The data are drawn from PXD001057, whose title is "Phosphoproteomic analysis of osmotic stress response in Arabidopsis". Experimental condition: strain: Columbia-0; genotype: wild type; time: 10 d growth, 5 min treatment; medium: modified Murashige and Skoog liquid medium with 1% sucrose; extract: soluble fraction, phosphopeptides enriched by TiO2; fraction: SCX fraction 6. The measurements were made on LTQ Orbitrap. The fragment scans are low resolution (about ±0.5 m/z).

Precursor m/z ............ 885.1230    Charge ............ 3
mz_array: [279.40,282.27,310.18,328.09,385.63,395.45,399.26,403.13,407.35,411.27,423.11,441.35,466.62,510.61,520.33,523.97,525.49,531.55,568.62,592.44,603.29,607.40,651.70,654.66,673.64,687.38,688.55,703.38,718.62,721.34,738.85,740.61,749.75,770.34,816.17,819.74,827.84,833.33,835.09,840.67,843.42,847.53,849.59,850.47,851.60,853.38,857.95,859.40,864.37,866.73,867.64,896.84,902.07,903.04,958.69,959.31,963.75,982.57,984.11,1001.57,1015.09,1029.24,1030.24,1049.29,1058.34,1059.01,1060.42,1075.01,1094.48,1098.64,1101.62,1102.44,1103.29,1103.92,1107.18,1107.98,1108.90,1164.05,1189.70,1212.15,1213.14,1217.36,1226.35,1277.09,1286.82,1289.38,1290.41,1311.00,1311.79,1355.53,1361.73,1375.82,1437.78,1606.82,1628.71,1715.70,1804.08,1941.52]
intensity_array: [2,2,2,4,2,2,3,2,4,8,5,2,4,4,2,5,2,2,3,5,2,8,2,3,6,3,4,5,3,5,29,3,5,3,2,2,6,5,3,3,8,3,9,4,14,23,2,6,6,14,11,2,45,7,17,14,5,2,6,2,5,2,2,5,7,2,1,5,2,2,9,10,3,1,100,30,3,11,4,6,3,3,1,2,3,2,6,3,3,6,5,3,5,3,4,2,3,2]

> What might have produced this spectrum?
EVVLPSLIPVVPEPELERES[Phospho]GER
How sure: 0.99

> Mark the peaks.
- 407.35: y_6++
- 1606.82: y_13+
- 853.38: y_14++
- 902.07: y_15++
- 958.69: y_16++
- 1015.09: y_17++
- 1107.18: y_19++
- 738.85: y_19+++
- 328.09: b_3+
- 441.35: b_4+
- 851.60: b_8+
- 592.44: y_10-H3PO4++
- 310.18: b_3-H2O+
- 607.40: b_6-H2O+
- 847.53: b_16-H2O++
- 1164.05: y_20++ or y_21-H3PO4++

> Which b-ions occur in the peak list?
b3, b4 and b8.